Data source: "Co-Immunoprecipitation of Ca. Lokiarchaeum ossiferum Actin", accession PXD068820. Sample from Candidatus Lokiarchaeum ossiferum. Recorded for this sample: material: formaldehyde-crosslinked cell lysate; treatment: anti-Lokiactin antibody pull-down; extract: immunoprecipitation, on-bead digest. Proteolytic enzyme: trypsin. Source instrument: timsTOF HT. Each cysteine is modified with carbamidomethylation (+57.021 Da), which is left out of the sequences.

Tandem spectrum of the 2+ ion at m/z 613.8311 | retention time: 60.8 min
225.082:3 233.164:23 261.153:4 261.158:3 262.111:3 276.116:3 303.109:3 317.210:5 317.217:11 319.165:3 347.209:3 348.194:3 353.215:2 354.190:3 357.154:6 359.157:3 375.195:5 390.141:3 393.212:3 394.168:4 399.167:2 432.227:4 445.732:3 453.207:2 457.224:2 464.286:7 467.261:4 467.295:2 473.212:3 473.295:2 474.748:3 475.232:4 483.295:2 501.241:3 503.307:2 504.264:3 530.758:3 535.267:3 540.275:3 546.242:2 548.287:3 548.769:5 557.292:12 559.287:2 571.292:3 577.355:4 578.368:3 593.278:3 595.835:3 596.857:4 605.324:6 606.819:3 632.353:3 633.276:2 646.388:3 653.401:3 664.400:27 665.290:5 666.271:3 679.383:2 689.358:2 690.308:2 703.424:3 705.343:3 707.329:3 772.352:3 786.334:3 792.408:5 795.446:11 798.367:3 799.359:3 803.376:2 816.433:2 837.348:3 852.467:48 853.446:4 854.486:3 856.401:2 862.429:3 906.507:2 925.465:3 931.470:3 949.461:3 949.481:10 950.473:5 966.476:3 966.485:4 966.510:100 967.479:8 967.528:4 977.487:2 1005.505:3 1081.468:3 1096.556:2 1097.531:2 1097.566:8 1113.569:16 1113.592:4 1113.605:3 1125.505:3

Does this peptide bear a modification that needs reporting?
None to report.

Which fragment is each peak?
m/z 317.217: y3 +GIK
m/z 464.286: y4 +F
m/z 664.400: y6 +SL
m/z 795.446: y7 +M
m/z 852.467: y8 +G
m/z 966.510: y9 +N
m/z 1113.569: y10 +F
m/z 557.292: y10(2+)
m/z 261.158: b2 +LF
m/z 432.227: b4 +NG
m/z 967.479: b9
m/z 646.388: y6-H2O
m/z 949.481: y9-NH3
m/z 474.748: y9-H2O(2+)
m/z 1096.556: y10-NH3
m/z 548.287: y10-H2O(2+)
m/z 548.769: y10-NH3(2+)
m/z 546.242: b5-NH3
m/z 633.276: b6-NH3
m/z 949.461: b9-H2O
m/z 233.164: a2
m/z 347.209: a3
m/z 605.324: p-NH3(2+)
m/z 348.194: int. SLF
m/z 390.141: int. NGMS

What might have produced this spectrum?
LFNGMSLFGIK - firm, 99%